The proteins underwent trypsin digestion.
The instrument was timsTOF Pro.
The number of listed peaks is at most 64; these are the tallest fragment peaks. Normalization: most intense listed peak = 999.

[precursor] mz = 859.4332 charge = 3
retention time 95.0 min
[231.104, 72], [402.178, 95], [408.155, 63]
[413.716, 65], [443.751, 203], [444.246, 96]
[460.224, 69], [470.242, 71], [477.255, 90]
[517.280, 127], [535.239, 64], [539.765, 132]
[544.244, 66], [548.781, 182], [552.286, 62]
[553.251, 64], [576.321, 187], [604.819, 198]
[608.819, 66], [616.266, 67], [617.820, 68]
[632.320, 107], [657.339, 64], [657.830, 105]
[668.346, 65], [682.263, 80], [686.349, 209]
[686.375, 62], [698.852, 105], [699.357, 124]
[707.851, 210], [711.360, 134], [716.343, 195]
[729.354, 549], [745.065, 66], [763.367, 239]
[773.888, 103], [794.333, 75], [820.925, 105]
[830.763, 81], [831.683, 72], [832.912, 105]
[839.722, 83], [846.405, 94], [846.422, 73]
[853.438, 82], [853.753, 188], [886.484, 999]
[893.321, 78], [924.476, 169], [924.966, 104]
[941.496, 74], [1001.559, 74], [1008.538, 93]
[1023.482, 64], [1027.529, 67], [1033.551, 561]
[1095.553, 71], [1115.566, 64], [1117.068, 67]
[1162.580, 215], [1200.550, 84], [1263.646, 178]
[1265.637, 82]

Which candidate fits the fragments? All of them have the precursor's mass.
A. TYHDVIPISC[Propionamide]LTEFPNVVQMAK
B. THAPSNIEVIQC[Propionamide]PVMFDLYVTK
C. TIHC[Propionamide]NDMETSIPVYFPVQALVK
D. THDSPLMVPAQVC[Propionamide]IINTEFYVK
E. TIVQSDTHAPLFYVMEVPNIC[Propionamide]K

Option A. The counts of b and y ions that match are 18 for A, 2 for B, 0 for C, 0 for D and 1 for E.

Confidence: 99%
Matched peaks: 402.178 = b(3), 413.716 = b(7)++, 443.751 = y(8)++, 460.224 = y(4)-NH3, 470.242 = b(8)++, 477.255 = y(4), 517.280 = y(9)++, 576.321 = y(5), 616.266 = b(5), 632.320 = y(11)++, 657.339 = b(11)++, 698.852 = b(12)-H2O++, 699.357 = b(12)-H2O++ iso1, 707.851 = b(12)++, 711.360 = b(6)-H2O, 729.354 = b(6), 763.367 = b(13)-H2O++, 853.438 = prec-H2O+++, 853.753 = prec-NH3+++, 886.484 = y(8), 924.476 = y(16)++, 1033.551 = y(9), 1162.580 = y(10), 1200.550 = b(10), 1263.646 = y(11)